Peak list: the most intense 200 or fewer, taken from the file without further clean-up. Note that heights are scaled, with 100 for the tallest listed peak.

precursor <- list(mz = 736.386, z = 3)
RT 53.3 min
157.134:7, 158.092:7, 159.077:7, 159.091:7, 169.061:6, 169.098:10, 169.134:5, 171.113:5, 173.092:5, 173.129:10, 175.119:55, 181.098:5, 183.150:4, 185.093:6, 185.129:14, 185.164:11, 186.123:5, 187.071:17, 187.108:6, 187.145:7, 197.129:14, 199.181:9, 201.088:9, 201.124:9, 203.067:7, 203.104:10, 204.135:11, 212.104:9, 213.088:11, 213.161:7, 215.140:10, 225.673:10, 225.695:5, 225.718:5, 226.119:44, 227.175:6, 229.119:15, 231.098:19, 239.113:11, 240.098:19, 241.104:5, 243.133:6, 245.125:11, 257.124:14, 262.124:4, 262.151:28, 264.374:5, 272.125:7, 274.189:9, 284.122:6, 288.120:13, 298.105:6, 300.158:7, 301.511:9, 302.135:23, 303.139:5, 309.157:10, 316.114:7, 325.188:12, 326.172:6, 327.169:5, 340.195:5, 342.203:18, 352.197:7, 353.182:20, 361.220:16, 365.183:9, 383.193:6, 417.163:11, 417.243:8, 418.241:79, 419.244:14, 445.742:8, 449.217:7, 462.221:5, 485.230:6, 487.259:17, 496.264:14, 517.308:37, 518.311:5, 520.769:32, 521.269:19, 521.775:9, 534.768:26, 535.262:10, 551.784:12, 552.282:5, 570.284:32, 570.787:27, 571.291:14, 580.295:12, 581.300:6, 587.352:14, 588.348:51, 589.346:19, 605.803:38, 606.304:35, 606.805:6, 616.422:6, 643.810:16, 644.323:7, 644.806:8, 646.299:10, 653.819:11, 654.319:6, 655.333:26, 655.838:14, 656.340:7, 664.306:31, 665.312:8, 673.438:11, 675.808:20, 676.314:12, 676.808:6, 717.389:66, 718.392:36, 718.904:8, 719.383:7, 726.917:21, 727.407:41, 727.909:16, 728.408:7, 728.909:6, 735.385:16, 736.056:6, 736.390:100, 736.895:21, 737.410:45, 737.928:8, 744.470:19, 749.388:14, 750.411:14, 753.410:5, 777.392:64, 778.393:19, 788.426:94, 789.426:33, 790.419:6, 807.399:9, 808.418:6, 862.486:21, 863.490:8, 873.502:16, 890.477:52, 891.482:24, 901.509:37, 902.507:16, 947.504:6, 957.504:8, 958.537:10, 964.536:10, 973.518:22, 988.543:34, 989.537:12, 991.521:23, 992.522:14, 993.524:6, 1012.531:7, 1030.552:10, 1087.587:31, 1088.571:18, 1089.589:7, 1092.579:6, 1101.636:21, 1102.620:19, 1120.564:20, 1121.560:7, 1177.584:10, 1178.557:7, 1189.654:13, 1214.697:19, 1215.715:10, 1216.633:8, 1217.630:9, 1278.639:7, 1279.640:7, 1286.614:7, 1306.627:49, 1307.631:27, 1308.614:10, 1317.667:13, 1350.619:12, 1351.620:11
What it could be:
1) RYEGGTLLTEGELAEAVGVSR	99%
Calculated monoisotopic mass: 2206.1230 Da; Bond coverage: 16 of 20; Source protein: GntR family transcriptional regulator (OGH68_19000, A0ABY6I8M3); Protein's organism: Streptomyces peucetius; Observed mass: 2206.136 Da; Order not shown by the fragments: R1-E3, G4-T6
Fragment annotation: 175.119 is y1 | 262.151 is y2 | 361.220 is y3 | 418.241 is y4 | 517.308 is y5 | 588.348 is y6 | 717.389 is y7 | 788.426 is y8 | 901.509 is y9 | 1030.552 is y10 | 1317.667 is y13 | 449.217 is b3 | 664.306 is b6 | 777.392 is b7 | 890.477 is b8 | 445.742 is b8^2+ | 991.521 is b9 | 496.264 is b9^2+ | 1120.564 is b10 | 1177.584 is b11 | 1306.627 is b12 | 653.819 is b12^2+ | 158.092 is y1-17 | 245.125 is y2-17 | 646.299 is b6-18 | 973.518 is b9-18 | 487.259 is b9-18^2+ | 551.784 is b10-18^2+ | 580.295 is b11-18^2+ | 1278.639 is a12 | 157.134 is int. LA-28 | 159.077 is int. GT | 169.061 is int. EG-18 | 169.098 is int. VS-18 | 171.113 is int. AV | 173.092 is int. AE-28 | 185.129 is int. LA | 187.071 is int. EG | 187.108 is int. VS | 187.145 is int. TL-28 | 197.129 is int. TL-18 | 199.181 is int. LL-28 | 201.088 is int. AE | 203.104 is int. TE-28 | 213.088 is int. TE-18 | 215.140 is int. TL | 227.175 is int. LL | 231.098 is int. TE | 243.133 is int. EL | 272.125 is int. AEA | 288.120 is int. TEG | 298.105 is int. EGE-18 | 300.158 is int. GEL | 316.114 is int. EGE | 417.163 is int. TEGE | 419.244 is y4 iso1 | 518.311 is y5 iso1 | 552.282 is b10-18^2+ iso1 | 589.346 is y6 iso1 | 654.319 is b12^2+ iso1 | 665.312 is b6 iso1 | 718.392 is y7 iso1 | 778.393 is b7 iso1 | 789.426 is y8 iso1 | 891.482 is b8 iso1 | 902.507 is y9 iso1 | 992.522 is b9 iso1 | 993.524 is b9 iso2 | 1121.560 is b10 iso1 | 1279.640 is a12 iso1 | 1307.631 is b12 iso1

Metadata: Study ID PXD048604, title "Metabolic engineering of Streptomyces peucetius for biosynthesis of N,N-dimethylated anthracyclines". Sample organism: Streptomyces peucetius subsp. caesius. Protein digestion was performed with trypsin. The spectra come from Q Exactive HF, and fragmentation was by HCD.